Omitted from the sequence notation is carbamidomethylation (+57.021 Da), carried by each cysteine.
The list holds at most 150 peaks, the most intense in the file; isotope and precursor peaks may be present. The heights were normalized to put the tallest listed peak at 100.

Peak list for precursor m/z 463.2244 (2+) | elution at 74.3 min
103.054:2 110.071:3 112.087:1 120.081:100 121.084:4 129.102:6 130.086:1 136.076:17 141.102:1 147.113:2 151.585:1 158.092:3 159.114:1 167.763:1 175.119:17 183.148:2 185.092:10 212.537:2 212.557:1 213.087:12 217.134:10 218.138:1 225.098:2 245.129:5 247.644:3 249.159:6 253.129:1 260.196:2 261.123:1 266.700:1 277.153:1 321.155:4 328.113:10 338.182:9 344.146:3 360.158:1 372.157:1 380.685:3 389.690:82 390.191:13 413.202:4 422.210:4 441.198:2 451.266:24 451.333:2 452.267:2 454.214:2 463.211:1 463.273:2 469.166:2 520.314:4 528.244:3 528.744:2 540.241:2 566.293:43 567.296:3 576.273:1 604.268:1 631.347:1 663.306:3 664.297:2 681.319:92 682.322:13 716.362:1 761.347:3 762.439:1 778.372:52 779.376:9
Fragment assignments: 112.087 = immonium R-NH3, 120.081 = immonium F, 121.084 = immonium F M+1, 136.076 = immonium Y, 158.092 = y1-NH3, 175.119 = y1, 185.092 = int PD-CO, 213.087 = int PD, 217.134 = a2, 218.138 = a2 M+1, 245.129 = b2, 249.159 = int LY-CO, 277.153 = int LY, 321.155 = y2-NH3, 328.113 = int PDD, 338.182 = y2, 344.146 = int DDL, 360.158 = b3, 380.685 = y6-H2O(2+), 389.690 = y6(2+), 390.191 = y6(2+) M+1, 441.198 = int PDDL, 451.266 = y3, 452.267 = y3 M+1, 454.214 = prec-H2O(2+), 566.293 = y4, 567.296 = y4 M+1, 663.306 = y5-H2O, 664.297 = y5-NH3, 681.319 = y5, 682.322 = y5 M+1, 761.347 = y6-NH3, 778.372 = y6, 779.376 = y6 M+1
Proposed peptide: FPDDLYR
ID confidence: 99%
Elemental formula: C43H60N10O13 | Calculated monoisotopic mass: 924.4341 Da | Mass error: +0.1 ppm | Share of listed intensity explained: 90% | Cleavages seen: 6 of 6 | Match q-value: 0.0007 | Residues whose order the peaks leave open: none

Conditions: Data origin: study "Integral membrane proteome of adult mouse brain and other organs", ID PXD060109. Organism of origin: Mus musculus. Conditions of this sample: genotype: wild type; material: heart; extract: integral membrane fraction (carbonate-extracted); time: adult. Digestion protease: trypsin.